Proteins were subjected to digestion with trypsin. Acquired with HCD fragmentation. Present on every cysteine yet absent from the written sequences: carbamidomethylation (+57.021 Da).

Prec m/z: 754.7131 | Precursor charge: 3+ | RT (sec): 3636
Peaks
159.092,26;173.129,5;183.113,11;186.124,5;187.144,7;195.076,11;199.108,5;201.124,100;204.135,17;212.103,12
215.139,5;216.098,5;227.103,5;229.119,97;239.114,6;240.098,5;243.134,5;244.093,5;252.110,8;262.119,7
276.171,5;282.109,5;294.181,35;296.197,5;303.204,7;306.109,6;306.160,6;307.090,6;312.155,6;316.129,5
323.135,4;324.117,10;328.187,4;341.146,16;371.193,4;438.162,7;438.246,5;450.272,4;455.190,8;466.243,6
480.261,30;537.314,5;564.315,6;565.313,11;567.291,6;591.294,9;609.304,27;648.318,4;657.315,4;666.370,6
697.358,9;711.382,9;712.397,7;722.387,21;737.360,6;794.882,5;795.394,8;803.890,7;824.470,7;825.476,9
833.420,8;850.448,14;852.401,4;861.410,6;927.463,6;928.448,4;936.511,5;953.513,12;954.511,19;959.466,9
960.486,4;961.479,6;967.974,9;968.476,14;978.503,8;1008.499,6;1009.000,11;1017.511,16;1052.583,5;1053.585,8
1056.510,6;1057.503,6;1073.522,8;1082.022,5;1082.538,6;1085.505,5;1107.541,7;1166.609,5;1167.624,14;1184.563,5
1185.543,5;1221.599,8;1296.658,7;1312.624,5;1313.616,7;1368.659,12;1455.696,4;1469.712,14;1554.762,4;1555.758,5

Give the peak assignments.
y2 294.18 | y3 480.26 | y4 609.30 | y5 722.39 | y6 850.45 | y7 978.50 | y8 1107.54 | y9 1221.60 | y10 1368.66 | y11 1469.71 | y12++ 803.89 | y15++ 967.97 | y16++ 1017.51 | y17++ 1082.02 | b2 229.12 | b3 328.19 | y2-H2O 276.17 | y4-H2O 591.29 | y6-NH3 833.42 | y7-H2O 960.49 | y7-NH3 961.48 | y12-H2O++ 794.88 | y13-NH3++ 852.40 | y15-NH3++ 959.47 | y16-H2O++ 1008.50 | y16-NH3++ 1009.00 | y17-NH3++ 1073.52 | a2 201.12 | internal TL-CO 187.14 | internal TL 215.14 | internal NE-CO 216.10 | internal HT 239.11 | internal IE 243.13 | internal NE 244.09 | internal NH 252.11 | internal FN 262.12 | internal EW 316.13 | internal QIE 371.19 | internal TLNH 466.24 | W immonium 159.09 | y15++ isotope 968.48

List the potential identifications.
- VEVTLNHTFNEQQIEWFK	high
Apparently also in the isolation window: NPENVELFNFVGK (2+), giving y2 204.14 | b2 212.10 | y3 303.20 | b3 341.15 | y4 450.27 | b4 455.19 | y5 564.32 | y6 711.38 | y7 824.47 | y8 953.51 | y9 1052.58 | b9 1057.50